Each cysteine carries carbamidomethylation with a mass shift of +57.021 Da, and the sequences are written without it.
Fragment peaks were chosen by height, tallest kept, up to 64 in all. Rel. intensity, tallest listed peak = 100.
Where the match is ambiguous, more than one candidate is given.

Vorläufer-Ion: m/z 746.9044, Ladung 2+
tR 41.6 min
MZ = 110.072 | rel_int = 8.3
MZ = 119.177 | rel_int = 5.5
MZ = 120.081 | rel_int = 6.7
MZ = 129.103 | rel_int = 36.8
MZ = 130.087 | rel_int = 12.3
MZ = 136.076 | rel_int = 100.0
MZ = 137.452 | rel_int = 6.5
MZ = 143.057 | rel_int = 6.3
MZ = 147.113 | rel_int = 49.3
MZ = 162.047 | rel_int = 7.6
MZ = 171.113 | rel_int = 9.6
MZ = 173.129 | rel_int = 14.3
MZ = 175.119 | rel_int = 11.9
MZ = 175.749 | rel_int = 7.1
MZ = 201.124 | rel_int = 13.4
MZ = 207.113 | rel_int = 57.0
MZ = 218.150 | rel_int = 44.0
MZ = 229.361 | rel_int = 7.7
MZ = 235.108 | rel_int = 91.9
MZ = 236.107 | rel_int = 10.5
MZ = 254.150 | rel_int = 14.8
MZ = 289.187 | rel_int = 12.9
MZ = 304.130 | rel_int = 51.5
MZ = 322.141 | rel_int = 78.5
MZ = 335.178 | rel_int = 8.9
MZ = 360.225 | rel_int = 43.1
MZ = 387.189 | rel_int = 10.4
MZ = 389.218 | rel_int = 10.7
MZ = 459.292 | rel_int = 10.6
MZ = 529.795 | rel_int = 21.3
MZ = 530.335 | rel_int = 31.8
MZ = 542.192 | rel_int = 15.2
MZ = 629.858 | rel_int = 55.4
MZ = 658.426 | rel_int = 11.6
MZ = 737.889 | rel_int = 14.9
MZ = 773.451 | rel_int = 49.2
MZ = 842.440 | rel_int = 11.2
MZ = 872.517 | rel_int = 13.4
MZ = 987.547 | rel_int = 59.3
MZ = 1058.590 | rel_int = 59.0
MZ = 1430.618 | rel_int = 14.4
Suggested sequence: YASLADVDKAVAAAK
Assignment confidence: 99%
Other candidates: none
PTMs: none | Molecular formula: C66H109N17O22 | Calculated monoisotopic mass: 1491.7933 Da | Intensity explained: 85% | Backbone bonds with an ion: 13 of 14 | Organism: Homo sapiens | Observed mass: 1491.794 Da
Assignments: 147.113 y1 +K, 218.150 y2 +A, 289.187 y3 +A, 360.225 y4 +A, 459.292 y5 +V, 530.335 y6 +A, 658.426 y7 +K, 773.451 y8 +D, 872.517 y9 +V, 987.547 y10 +D, 1058.590 y11 +A, 529.795 y11^2, 629.858 y13^2 +SL, 235.108 b2 +YA, 322.141 b3 +S, 129.103 y1-H2O, 130.087 y1-NH3, 201.124 y2-NH3, 304.130 b3-H2O, 207.113 a2, 737.889 precursor-H2O^2, 171.113 int(AV), 387.189 int(SLAD), 136.076 imm(Y)

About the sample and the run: The biological material was derived from Homo sapiens. MS2 fragmentation method: HCD.